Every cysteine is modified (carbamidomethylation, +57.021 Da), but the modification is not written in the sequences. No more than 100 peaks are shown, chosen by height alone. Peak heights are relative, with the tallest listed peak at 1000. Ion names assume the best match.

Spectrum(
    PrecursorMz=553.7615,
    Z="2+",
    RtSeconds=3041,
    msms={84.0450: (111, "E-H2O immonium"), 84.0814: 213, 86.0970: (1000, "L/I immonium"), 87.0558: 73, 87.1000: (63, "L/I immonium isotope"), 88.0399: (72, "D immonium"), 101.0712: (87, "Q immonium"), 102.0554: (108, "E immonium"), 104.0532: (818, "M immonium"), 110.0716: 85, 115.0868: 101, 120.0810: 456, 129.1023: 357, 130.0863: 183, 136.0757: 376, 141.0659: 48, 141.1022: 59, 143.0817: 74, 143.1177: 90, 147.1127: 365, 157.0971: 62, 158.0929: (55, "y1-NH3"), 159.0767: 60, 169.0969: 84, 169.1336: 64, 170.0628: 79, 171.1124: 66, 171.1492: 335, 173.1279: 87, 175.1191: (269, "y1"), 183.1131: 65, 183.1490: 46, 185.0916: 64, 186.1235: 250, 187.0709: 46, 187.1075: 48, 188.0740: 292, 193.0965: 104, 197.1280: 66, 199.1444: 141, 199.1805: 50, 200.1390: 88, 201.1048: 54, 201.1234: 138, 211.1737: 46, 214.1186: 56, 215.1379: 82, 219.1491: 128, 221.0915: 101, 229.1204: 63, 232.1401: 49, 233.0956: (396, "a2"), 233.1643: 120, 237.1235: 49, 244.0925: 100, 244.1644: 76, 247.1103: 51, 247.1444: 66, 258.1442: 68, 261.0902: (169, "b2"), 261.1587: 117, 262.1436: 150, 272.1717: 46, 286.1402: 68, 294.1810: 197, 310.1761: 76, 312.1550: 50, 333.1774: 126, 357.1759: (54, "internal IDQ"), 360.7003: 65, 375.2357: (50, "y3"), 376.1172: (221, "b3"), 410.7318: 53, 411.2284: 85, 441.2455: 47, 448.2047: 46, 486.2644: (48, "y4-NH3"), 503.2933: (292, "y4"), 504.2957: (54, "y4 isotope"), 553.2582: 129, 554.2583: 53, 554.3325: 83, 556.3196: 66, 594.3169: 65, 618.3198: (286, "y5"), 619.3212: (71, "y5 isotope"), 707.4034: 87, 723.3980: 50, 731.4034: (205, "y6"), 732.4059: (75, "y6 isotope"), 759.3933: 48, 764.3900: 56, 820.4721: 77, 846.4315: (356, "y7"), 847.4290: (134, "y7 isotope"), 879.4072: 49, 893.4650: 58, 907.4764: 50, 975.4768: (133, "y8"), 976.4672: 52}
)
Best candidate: MEDIDQLSR (0.99)
PTMs: none | Elemental formula: C44H75N13O18S | Calculated monoisotopic mass: 1105.5074 Da | Mass error: +1.0 ppm | Intensity explained: 39% | Backbone bonds with an ion: 7 of 8 | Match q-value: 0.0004 | Neutral mass: 1105.508 Da | Residues the ladder does not order: L7-S8

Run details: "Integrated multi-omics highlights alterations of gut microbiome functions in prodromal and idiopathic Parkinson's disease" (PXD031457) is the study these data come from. Multi-omics study (metagenomics, metatranscriptomics, metabolomics and metaproteomics) of fecal microbiomes from people with Parkinson's disease, people with idiopathic REM sleep behaviour disorder (a prodrome of Parkinson's disease) and healthy controls. These runs are label-free metaproteomics of stool samples, aimed at functional differences of the gut microbiome between the groups. Sample conditions: organism: human gut metagenome; material: feces. Digestion protease: trypsin. The measurements were made on Q Exactive HF.